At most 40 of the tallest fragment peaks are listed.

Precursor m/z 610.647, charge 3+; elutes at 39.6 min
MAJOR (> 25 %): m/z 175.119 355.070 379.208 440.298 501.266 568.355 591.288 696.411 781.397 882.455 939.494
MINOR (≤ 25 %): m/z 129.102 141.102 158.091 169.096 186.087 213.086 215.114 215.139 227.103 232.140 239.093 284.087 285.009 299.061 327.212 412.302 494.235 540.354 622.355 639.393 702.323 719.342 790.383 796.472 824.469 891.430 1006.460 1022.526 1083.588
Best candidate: RGIIQAGQDTAQPDFGR, probability 99%
Modified residues: none
Elemental formula: C77H124N26O26
Intensity explained: 66%
Bonds covered: 14 of 16
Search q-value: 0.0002
Interpreted peaks: 158.091 = y1-NH3, 175.119 = y1, 186.087 = internal GQ, 213.086 = internal PD, 215.114 = y2-NH3, 232.140 = y2, 327.212 = b3, 379.208 = y3, 412.302 = a4, 440.298 = b4, 494.235 = y4, 568.355 = b5, 591.288 = y5, 639.393 = b6, 696.411 = b7, 702.323 = y6-NH3, 719.342 = y6, 790.383 = y7, 796.472 = a8, 824.469 = b8, 891.430 = y8, 939.494 = b9, 1006.460 = y9, 1022.526 = b10-H2O

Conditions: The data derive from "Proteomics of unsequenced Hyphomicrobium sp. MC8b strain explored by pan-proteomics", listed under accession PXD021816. The specimen is from Hyphomicrobium sp. MC8b. Sample conditions: strain: MC8b; material: cells; medium: mineral minimal medium; time: exponential phase; genome: PRJEB40967. enzyme=trypsin. Acquisition was done on Q Exactive HF.